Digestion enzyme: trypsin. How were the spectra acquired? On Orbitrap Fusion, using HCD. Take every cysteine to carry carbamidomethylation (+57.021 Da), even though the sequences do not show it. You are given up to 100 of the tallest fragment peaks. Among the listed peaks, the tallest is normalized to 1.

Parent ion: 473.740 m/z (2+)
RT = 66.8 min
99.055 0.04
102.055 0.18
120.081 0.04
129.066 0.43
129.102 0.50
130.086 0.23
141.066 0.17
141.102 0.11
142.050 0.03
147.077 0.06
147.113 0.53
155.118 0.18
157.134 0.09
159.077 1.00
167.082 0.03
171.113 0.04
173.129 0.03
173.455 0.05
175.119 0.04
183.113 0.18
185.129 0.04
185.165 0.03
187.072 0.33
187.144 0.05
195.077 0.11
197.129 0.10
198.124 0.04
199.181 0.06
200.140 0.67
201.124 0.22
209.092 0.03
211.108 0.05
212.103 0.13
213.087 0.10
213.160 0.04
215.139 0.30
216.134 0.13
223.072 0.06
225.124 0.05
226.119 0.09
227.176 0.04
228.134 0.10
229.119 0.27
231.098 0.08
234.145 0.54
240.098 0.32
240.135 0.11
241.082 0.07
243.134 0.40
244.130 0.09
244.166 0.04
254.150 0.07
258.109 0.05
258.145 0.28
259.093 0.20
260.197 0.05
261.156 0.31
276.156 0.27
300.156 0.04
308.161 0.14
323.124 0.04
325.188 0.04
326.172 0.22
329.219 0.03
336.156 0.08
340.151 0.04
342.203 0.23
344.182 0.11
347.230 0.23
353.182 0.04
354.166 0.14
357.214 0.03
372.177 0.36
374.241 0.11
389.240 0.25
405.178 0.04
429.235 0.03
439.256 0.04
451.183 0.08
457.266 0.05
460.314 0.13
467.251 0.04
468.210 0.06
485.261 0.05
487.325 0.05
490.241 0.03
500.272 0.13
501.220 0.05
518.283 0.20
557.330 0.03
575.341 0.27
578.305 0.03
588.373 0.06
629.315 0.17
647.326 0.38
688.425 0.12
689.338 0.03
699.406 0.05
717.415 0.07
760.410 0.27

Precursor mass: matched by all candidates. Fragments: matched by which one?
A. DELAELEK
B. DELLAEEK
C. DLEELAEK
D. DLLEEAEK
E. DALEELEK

DALEELEK, candidate E. b and y ions matched: 4 for A, 2 for B, 3 for C, 4 for D and 8 for E.

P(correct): 0.99
Fragment ions:
immonium E	102.055
y1-H2O	129.102
y1-NH3	130.086
y1	147.113
a2	159.077
b2	187.072
y2-H2O	258.145
y2	276.156
b3	300.156
internal-LEE-H2O	354.166
internal-LEE	372.177
y3	389.240
internal-LEEL	485.261
y4-H2O	500.272
internal-EELE	501.220
y4	518.283
y5-H2O	629.315
y5	647.326
y6	760.410
Apparently also in the isolation window: NIETLINK (2+), giving b2 228.134, y2 261.156, y3 374.241, y4 487.325, y5 588.373, y6 717.415